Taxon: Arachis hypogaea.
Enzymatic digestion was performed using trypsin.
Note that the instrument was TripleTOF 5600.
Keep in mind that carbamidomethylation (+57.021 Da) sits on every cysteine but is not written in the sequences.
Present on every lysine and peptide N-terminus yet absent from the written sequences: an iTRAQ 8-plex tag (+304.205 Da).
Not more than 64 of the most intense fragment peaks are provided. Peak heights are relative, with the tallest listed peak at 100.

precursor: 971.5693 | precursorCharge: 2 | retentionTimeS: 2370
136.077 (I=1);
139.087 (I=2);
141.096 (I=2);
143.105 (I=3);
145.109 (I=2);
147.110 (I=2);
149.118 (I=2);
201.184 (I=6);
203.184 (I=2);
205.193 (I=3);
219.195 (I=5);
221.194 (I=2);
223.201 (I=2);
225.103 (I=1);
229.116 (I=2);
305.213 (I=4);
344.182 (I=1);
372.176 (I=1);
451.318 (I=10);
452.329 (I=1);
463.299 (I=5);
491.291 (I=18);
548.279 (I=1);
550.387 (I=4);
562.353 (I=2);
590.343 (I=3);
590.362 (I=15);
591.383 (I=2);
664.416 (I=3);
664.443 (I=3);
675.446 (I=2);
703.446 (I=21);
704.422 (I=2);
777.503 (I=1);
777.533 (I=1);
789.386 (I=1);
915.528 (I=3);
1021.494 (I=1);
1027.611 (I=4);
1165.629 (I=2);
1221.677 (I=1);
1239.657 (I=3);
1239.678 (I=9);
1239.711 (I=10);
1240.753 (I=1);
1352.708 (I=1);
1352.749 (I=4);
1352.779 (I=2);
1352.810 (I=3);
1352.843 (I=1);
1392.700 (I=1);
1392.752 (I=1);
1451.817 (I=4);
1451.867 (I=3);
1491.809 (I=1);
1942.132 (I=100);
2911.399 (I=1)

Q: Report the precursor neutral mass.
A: 1941.124 Da, the result of (m/z minus 1.00728) times 2.

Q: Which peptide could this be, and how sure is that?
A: WVLPDSYLNVK (almost certain)

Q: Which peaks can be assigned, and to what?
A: 136.077: imm. Y, 305.213: cleaved tag, 451.318: y1+, 463.299: a1+, 491.291: b1+, 550.387: y2+, 590.362: b2+, 675.446: a3+, 703.446: b3+, 777.503: y4+, 915.528: b5+, 1027.611: y6+, 1165.629: b7+, 1221.677: y8-H2O+, 1239.678: y8+, 1352.779: y9+, 1392.752: b9+, 1451.817: y10+, 1491.809: b10+, 1942.132: parent+

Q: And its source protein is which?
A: MORF/ORRM1/DAG-like MORF domain-containing protein (Ahy_B04g069117, A0A444ZBR6), residues 172 to 182 (other genes whose proteins hold it: 2).

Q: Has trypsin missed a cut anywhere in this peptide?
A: None.

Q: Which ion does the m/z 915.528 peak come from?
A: m/z 915.528 is assigned as b5+, that is, the first 5 residues (WVLPD), charge 1+.

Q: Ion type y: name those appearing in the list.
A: y1, y2, y4, y6, y8, y9 and y10.